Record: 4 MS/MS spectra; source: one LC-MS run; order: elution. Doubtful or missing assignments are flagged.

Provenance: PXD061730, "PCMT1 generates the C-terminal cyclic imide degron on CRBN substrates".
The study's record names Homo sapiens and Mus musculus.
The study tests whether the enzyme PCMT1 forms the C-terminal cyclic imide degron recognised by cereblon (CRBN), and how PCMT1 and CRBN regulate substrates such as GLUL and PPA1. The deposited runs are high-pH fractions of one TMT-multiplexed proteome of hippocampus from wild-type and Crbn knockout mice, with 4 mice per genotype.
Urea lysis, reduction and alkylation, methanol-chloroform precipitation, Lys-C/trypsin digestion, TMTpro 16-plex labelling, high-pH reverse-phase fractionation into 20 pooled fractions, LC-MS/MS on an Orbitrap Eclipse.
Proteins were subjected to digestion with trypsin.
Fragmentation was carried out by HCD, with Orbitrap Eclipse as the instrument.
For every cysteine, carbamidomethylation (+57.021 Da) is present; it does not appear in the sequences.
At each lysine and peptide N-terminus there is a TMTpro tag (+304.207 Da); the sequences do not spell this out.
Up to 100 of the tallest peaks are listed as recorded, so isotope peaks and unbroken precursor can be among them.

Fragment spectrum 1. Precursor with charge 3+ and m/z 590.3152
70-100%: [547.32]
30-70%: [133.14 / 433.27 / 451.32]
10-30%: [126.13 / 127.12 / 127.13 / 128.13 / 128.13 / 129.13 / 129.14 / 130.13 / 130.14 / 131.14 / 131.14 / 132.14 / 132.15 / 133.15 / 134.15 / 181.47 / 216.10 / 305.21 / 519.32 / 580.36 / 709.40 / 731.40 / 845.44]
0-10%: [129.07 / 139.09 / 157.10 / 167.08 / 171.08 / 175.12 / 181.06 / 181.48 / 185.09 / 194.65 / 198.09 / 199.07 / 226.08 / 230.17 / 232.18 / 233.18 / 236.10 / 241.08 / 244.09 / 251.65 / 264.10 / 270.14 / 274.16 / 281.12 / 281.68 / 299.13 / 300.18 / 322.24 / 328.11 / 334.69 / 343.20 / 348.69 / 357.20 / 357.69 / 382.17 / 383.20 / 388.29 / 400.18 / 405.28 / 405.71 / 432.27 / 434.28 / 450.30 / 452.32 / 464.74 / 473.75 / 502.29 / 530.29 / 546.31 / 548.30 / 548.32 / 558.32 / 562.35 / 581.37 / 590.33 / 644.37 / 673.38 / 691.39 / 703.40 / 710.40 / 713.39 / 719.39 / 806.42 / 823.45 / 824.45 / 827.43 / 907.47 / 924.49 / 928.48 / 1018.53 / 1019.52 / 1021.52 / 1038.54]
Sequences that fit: {"QNPSNTNEEK": "99%"}
Bond coverage: 9 of 9
Species: Mus musculus
Peaks accounted for: 547.32 -> b(2), 451.32 -> y(1), 433.27 -> b(1), 133.14 -> tag reporter, 580.36 -> y(2), 132.15 -> tag reporter, 131.14 -> tag reporter, 134.15 -> tag reporter, 131.14 -> tag reporter, 133.15 -> tag reporter, 132.14 -> tag reporter, 130.14 -> tag reporter, 130.13 -> tag reporter, 731.40 -> b(4), 127.13 -> tag reporter, 305.21 -> cleaved tag, 519.32 -> a(2), 129.14 -> tag reporter, 709.40 -> y(3), 128.13 -> tag reporter, 128.13 -> tag reporter, 127.12 -> tag reporter, 216.10 -> internal NT, 845.44 -> b(5), 129.13 -> tag reporter, 126.13 -> tag reporter, 691.39 -> y(3)-H2O, 823.45 -> y(4), 405.28 -> a(1), 562.35 -> y(2)-H2O, 713.39 -> b(4)-H2O, 530.29 -> b(2)-NH3, 703.40 -> a(4), 281.12 -> internal NPS-H2O, 299.13 -> internal NPS, 157.10 -> internal PS-CO, 924.49 -> y(5), 198.09 -> internal NT-H2O, 167.08 -> internal PS-H2O, 806.42 -> y(4)-NH3, 548.32 -> b(2) iso1, 281.68 -> y(2)-H2O 2+, 226.08 -> internal NE-H2O, 452.32 -> y(1) iso1, 1021.52 -> y(6)-NH3, 244.09 -> internal NE, 581.37 -> y(2) iso1, 644.37 -> b(3), 434.28 -> b(1) iso1, 907.47 -> y(5)-NH3, 185.09 -> internal PS, 928.48 -> b(6)-H2O, 1038.54 -> y(6), 710.40 -> y(3) iso1, 400.18 -> internal PSNT, 827.43 -> b(5)-H2O, 824.45 -> y(4) iso1

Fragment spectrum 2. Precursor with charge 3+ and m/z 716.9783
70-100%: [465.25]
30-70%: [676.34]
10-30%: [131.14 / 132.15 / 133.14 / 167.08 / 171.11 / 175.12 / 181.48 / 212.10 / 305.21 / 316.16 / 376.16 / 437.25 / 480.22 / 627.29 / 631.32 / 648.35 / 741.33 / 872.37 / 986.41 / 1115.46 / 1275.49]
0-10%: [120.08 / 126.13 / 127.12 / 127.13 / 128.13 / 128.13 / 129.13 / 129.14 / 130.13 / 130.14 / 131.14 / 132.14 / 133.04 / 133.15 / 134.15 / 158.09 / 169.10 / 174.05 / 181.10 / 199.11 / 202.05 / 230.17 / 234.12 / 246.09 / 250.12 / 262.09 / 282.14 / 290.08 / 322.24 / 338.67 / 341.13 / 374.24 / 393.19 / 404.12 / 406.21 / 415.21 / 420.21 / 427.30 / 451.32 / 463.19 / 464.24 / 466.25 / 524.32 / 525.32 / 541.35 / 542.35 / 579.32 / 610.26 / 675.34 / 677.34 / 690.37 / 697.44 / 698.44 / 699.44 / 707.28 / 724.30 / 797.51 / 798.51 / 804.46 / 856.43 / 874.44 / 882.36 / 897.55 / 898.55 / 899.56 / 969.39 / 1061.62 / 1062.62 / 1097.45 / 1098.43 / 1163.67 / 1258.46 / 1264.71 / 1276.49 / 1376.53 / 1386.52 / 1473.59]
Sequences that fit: {"CPNPTCENMNFSW(+31.99)R": "90%"}
Bond coverage: 12 of 13
Peaks accounted for: 465.25 -> b(1), 676.34 -> b(3), 1275.49 -> y(9), 741.33 -> y(5), 376.16 -> y(2)-NH3, 986.41 -> y(7), 437.25 -> a(1), 212.10 -> internal PN, 1115.46 -> y(8), 872.37 -> y(6), 627.29 -> y(4), 133.14 -> tag reporter, 175.12 -> y(1), 480.22 -> y(3), 648.35 -> a(3), 171.11 -> internal PT-CO, 132.15 -> tag reporter, 131.14 -> tag reporter, 305.21 -> cleaved tag, 131.14 -> tag reporter, 130.14 -> tag reporter, 134.15 -> tag reporter, 132.14 -> tag reporter, 1376.53 -> y(10), 133.15 -> tag reporter, 724.30 -> y(5)-NH3, 133.04 -> immonium C(cam), 404.12 -> internal CEN, 1258.46 -> y(9)-NH3, 1098.43 -> y(8)-NH3, 1473.59 -> y(11), 130.13 -> tag reporter, 181.10 -> internal PT-H2O, 290.08 -> internal CE, 199.11 -> internal PT, 129.14 -> tag reporter, 969.39 -> y(7)-NH3, 127.12 -> tag reporter, 246.09 -> internal NM, 1097.45 -> y(8)-H2O, 128.13 -> tag reporter, 262.09 -> internal TC, 1276.49 -> y(9) iso1, 128.13 -> tag reporter, 126.13 -> tag reporter, 463.19 -> y(3)-NH3, 677.34 -> b(3) iso1, 127.13 -> tag reporter, 158.09 -> y(1)-NH3, 129.13 -> tag reporter, 610.26 -> y(4)-NH3, 393.19 -> y(2), 466.25 -> b(1) iso1, 874.44 -> b(5), 856.43 -> b(5)-H2O, 120.08 -> immonium F

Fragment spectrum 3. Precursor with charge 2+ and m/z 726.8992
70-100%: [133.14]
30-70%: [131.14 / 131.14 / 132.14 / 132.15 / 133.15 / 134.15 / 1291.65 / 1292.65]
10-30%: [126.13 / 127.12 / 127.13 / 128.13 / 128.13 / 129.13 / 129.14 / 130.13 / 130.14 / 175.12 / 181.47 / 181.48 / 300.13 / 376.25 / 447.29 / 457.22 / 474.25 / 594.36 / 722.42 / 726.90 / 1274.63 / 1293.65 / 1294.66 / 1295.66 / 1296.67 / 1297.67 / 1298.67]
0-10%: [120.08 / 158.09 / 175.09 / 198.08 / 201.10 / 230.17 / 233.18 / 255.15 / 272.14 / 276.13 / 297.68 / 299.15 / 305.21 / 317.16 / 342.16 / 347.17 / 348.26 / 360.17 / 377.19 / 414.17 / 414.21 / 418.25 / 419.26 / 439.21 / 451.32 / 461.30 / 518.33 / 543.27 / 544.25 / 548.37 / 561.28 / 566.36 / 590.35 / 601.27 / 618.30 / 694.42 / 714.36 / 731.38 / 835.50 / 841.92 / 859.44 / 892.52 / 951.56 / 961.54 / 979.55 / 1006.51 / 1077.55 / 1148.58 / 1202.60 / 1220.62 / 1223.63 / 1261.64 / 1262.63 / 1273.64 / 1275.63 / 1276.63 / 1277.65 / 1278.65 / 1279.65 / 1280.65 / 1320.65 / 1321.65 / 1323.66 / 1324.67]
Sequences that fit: {"AAFQLGSPW(+15.99)R": "75%"}
Peaks accounted for: 133.14 -> tag reporter, 134.15 -> tag reporter, 131.14 -> tag reporter, 131.14 -> tag reporter, 132.15 -> tag reporter, 132.14 -> tag reporter, 133.15 -> tag reporter, 457.22 -> y(3)-NH3, 726.90 -> precursor 2+, 130.14 -> tag reporter, 126.13 -> tag reporter, 130.13 -> tag reporter, 128.13 -> tag reporter, 129.14 -> tag reporter, 722.42 -> b(4), 376.25 -> b(1), 175.12 -> y(1), 129.13 -> tag reporter, 128.13 -> tag reporter, 474.25 -> y(3), 127.13 -> tag reporter, 127.12 -> tag reporter, 594.36 -> b(3), 447.29 -> b(2), 1077.55 -> y(9), 305.21 -> cleaved tag, 348.26 -> a(1), 731.38 -> y(6), 892.52 -> b(6), 347.17 -> internal AFQ, 618.30 -> y(5), 561.28 -> y(4), 360.17 -> y(2)-NH3, 1006.51 -> y(8), 979.55 -> b(7), 951.56 -> a(7), 1261.64 -> b(9)-NH3, 835.50 -> b(5), 961.54 -> b(7)-H2O, 120.08 -> immonium F, 544.25 -> y(4)-NH3, 694.42 -> a(4), 377.19 -> y(2), 859.44 -> y(7), 158.09 -> y(1)-NH3, 543.27 -> y(4)-H2O, 714.36 -> y(6)-NH3, 601.27 -> y(5)-NH3, 566.36 -> a(3)

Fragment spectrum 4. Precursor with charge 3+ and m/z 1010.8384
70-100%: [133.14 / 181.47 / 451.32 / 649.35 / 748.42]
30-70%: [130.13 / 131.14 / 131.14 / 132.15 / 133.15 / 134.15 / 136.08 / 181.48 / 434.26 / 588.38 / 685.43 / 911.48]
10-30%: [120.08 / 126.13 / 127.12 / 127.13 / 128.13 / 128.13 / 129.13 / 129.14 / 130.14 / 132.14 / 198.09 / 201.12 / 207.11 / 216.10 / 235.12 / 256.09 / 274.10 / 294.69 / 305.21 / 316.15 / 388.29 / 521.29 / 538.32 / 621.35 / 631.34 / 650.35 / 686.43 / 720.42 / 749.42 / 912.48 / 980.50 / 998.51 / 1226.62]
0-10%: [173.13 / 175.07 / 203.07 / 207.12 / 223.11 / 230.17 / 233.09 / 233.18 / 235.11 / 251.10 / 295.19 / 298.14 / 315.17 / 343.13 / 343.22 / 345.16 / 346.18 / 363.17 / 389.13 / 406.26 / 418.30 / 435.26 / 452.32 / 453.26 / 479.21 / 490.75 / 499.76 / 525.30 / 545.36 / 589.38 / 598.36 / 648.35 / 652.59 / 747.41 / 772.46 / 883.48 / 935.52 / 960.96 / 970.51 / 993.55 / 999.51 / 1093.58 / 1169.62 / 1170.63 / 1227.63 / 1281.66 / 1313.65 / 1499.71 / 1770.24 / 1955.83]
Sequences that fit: {"ESQVYSLDSADSFQSFYSPHK": "99%"}
Bond coverage: 15 of 20
Species: Homo sapiens
Peaks accounted for: 748.42 -> b(4), 133.14 -> tag reporter, 649.35 -> b(3), 451.32 -> y(1), 685.43 -> y(3), 134.15 -> tag reporter, 131.14 -> tag reporter, 132.15 -> tag reporter, 911.48 -> b(5), 588.38 -> y(2), 131.14 -> tag reporter, 136.08 -> immonium Y, 434.26 -> b(1), 133.15 -> tag reporter, 130.13 -> tag reporter, 294.69 -> y(2) 2+, 998.51 -> b(6), 120.08 -> immonium F, 132.14 -> tag reporter, 130.14 -> tag reporter, 129.14 -> tag reporter, 128.13 -> tag reporter, 720.42 -> a(4), 126.13 -> tag reporter, 305.21 -> cleaved tag, 521.29 -> b(2), 749.42 -> b(4) iso1, 980.50 -> b(6)-H2O, 650.35 -> b(3) iso1, 621.35 -> a(3), 127.13 -> tag reporter, 127.12 -> tag reporter, 207.11 -> internal SF-CO, 129.13 -> tag reporter, 1226.62 -> b(8), 235.12 -> internal PH, 216.10 -> internal SQ, 128.13 -> tag reporter, 912.48 -> b(5) iso1, 201.12 -> internal SL, 198.09 -> internal SQ-H2O, 316.15 -> internal SLD, 686.43 -> y(3) iso1, 274.10 -> internal DSA, 256.09 -> internal DSA-H2O, 631.34 -> b(3)-H2O, 772.46 -> y(4), 589.38 -> y(2) iso1, 452.32 -> y(1) iso1, 345.16 -> internal SFQ-H2O, 343.22 -> y(3) 2+, 251.10 -> internal YS, 207.12 -> internal PH-CO, 935.52 -> y(5), 203.07 -> internal DS, 173.13 -> internal SL-CO, 999.51 -> b(6) iso1, 406.26 -> a(1), 389.13 -> internal DSAD, 223.11 -> internal YS-CO, 1227.63 -> b(8) iso1, 363.17 -> internal SFQ, 315.17 -> internal SQV, 883.48 -> a(5), 479.21 -> internal YSLD, 1170.63 -> y(7) iso1, 233.09 -> internal YS-H2O, 1093.58 -> b(7)-H2O, 295.19 -> y(2) 2+ iso1, 235.11 -> internal SF, 1313.65 -> b(9), 175.07 -> internal DS-CO, 1169.62 -> y(7), 298.14 -> internal SLD-H2O, 1499.71 -> b(11), 435.26 -> b(1) iso1